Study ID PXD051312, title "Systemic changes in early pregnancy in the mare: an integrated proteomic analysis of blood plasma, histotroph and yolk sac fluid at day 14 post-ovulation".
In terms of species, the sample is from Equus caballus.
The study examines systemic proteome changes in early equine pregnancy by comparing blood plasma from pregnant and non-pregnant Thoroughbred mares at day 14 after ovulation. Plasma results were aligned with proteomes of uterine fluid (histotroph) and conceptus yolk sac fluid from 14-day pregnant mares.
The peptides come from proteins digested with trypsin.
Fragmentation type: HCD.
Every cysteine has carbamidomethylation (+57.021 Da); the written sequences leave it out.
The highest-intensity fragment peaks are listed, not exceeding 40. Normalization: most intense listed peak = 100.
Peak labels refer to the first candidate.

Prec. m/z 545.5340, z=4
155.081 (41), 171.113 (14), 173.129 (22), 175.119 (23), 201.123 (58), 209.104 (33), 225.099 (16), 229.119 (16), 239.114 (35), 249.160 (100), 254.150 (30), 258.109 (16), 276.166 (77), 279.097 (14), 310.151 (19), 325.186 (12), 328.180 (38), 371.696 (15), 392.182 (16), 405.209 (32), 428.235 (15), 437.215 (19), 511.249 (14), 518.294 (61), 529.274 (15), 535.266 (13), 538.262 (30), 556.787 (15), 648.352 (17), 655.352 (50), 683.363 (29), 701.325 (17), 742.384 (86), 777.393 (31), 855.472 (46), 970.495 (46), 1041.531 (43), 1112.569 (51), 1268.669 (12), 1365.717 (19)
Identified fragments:
y1 +R: 175.119
y2 +T: 276.166
y3 +E: 405.209
y4 +I: 518.294
y5 +H: 655.352
y5 2+: 328.180
y6 +S: 742.384
y6 2+: 371.696
y7 +L: 855.472
y7 2+: 428.235
y8 +D: 970.495
y9 +A: 1041.531
y10 +A: 1112.569
y10 2+: 556.787
y12 +GV: 1268.669
y13 +P: 1365.717
y13 2+: 683.363
b3 +LYD: 392.182
a2: 249.160
internal PG: 155.081
internal VA: 171.113
internal LS-CO: 173.129
internal LS: 201.123
internal AH: 209.104
internal SH: 225.099
internal DI: 229.119
internal HT: 239.114
internal PGV: 254.150
internal AAD: 258.109
internal YD: 279.097
internal AHT: 310.151
internal PGVA: 325.186
internal DIAH: 437.215
internal PGVAAD: 511.249
Potential peptides:
- LYDIAHTPGVAADLSHIETR | 0.99
Mods: none
Molecular formula: C96H151N27O31
Calculated monoisotopic mass: 2178.1069 Da
Precursor mass error: -0.0 ppm
Explained intensity: 90%
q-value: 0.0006
From protein: Malate dehydrogenase (MDH2, F6TYW4)
Protein positions: 55-74
Measured neutral mass: 2178.107 Da
Peptide ends: one end was not made by the enzyme
Order not shown by the fragments: L1-D3, I4-T7, G9-V10